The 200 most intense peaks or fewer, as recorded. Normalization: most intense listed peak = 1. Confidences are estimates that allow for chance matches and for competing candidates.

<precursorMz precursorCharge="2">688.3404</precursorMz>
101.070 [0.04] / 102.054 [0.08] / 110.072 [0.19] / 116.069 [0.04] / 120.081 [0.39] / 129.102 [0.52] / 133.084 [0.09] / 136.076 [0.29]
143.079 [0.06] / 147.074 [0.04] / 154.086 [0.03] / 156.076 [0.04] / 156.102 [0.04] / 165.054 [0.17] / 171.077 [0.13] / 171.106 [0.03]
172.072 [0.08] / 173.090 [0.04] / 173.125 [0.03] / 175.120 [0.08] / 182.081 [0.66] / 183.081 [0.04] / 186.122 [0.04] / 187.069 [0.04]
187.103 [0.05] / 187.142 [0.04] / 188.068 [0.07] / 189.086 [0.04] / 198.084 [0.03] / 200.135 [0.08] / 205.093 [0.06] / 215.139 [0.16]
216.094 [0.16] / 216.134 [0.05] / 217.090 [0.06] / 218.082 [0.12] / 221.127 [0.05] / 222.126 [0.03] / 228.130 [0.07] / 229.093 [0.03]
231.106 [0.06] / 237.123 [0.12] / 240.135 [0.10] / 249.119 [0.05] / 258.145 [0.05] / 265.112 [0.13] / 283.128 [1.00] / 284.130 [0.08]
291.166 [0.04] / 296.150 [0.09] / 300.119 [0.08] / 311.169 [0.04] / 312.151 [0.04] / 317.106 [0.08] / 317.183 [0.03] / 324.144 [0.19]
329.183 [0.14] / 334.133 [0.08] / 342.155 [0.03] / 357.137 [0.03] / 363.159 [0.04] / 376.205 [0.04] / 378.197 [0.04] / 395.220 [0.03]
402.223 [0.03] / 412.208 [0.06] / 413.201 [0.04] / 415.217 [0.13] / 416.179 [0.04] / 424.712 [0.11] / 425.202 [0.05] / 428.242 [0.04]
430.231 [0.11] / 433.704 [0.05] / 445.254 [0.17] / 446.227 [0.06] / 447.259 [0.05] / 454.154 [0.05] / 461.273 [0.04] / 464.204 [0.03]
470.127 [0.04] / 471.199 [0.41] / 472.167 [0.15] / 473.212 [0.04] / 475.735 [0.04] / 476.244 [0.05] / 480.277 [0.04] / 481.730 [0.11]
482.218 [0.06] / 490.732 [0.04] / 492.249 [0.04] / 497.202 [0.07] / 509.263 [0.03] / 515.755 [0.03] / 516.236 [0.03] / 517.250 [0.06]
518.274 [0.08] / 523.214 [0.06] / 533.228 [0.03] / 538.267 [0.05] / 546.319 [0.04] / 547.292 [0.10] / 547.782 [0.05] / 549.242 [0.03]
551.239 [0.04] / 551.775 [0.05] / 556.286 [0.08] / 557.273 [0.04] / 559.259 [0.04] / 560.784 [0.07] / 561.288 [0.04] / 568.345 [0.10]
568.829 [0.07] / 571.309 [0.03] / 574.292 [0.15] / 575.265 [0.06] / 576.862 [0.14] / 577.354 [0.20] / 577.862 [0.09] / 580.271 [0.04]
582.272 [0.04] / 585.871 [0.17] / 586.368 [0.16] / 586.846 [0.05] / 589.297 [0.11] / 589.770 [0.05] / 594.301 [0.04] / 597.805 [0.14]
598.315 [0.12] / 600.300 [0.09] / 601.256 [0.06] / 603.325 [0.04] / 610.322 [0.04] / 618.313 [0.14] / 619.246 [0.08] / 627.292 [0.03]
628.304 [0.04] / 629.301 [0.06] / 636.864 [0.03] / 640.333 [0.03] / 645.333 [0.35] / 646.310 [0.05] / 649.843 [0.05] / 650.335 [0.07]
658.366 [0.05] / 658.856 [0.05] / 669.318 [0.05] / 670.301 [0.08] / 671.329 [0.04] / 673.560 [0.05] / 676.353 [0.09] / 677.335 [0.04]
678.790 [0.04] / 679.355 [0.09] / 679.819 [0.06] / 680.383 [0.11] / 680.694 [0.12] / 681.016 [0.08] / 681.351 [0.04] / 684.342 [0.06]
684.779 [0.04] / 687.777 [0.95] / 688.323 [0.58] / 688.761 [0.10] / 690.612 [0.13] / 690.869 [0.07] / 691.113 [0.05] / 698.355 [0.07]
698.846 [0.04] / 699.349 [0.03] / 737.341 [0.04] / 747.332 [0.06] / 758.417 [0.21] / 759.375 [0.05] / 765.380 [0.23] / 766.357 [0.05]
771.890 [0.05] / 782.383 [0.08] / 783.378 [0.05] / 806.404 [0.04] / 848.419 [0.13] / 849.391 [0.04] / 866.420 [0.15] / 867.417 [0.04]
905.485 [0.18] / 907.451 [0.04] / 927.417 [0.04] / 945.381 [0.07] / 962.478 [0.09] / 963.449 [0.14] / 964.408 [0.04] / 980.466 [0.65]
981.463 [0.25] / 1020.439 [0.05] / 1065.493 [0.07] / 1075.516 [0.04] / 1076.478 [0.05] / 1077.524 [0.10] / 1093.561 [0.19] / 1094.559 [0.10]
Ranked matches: {"KEATSTFTNITY": "99%"}
PTMs: none | Molecular formula: C61H94N14O22 | Calculated monoisotopic mass: 1374.6667 Da | Matched intensity: 37% | Bonds covered: 10 of 11 | Organism: Homo sapiens | Neutral mass: 1374.666 Da | Order taken from the database: K1-E2
Annotation: [(102.054, "Imm-E"), (120.081, "Imm-F"), (136.076, "Imm-Y"), (171.077, "internal TS-H2O"), (173.090, "internal AT"), (182.081, "y1"), (183.081, "y1 M+1"), (187.142, "internal IT-CO"), (189.086, "internal TS"), (215.139, "internal IT"), (240.135, "b2-H2O"), (258.145, "b2"), (265.112, "y2-H2O"), (283.128, "y2"), (284.130, "y2 M+1"), (311.169, "b3-H2O"), (312.151, "b3-NH3"), (329.183, "b3"), (378.197, "y3-H2O"), (412.208, "b4-H2O"), (413.201, "b4-NH3"), (424.712, "b8-H2O++"), (425.202, "b8-NH3++"), (430.231, "b4"), (481.730, "b9-H2O++"), (482.218, "b9-NH3++"), (490.732, "b9++"), (492.249, "y4-H2O"), (517.250, "b5"), (538.267, "b10-H2O++"), (547.292, "b10++"), (589.297, "b11-NH3++"), (597.805, "b11++"), (598.315, "b11++ M+1"), (600.300, "b6-H2O"), (618.313, "b6"), (679.355, "prec-H2O++"), (679.819, "prec-NH3++"), (765.380, "b7"), (848.419, "b8-H2O"), (849.391, "b8-NH3"), (866.420, "b8"), (867.417, "b8 M+1"), (962.478, "b9-H2O"), (963.449, "b9-NH3"), (980.466, "b9"), (981.463, "b9 M+1"), (1075.516, "b10-H2O"), (1093.561, "b10"), (1094.559, "b10 M+1")]

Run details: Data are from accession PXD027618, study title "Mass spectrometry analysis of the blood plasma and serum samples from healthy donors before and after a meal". Species of origin: Homo sapiens. Experimental condition: material: blood serum; clinical group: healthy; extract: endogenous peptides (below 10 kDa ultrafiltrate, C18 desalted). There was no protease digestion in this experiment. The data come from Q Exactive HF.